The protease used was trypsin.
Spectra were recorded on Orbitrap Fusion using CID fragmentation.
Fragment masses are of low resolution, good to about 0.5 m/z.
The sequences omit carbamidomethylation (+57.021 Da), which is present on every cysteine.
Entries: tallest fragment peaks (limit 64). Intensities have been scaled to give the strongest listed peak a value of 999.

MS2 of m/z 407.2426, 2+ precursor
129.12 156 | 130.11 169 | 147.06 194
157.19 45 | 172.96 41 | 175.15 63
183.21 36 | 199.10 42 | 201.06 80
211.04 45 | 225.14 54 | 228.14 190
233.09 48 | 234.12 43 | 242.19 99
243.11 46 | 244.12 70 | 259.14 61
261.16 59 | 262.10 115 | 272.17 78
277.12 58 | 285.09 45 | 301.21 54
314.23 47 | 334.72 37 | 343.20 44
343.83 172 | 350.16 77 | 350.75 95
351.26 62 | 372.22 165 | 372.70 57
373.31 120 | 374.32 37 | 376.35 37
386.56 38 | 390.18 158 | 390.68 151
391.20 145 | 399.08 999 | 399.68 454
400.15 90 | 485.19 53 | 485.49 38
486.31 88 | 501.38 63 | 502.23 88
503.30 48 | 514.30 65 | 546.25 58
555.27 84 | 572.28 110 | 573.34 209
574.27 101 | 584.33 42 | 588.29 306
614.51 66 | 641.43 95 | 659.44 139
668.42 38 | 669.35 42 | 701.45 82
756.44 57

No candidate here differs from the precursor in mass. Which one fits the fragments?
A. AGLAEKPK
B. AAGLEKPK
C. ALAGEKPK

Candidate A.

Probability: 0.90
Other candidates: LKAADAPK 0.05
Peak labels (first sequence): 129.12 [b2], 130.11 [y1-NH3], 147.06 [y1], 242.19 [b3], 244.12 [y2], 343.20 [y6(2+)], 372.22 [y3], 399.08 [precursor-NH3(2+)], 555.27 [y5-NH3], 572.28 [y5], 668.42 [y6-NH3]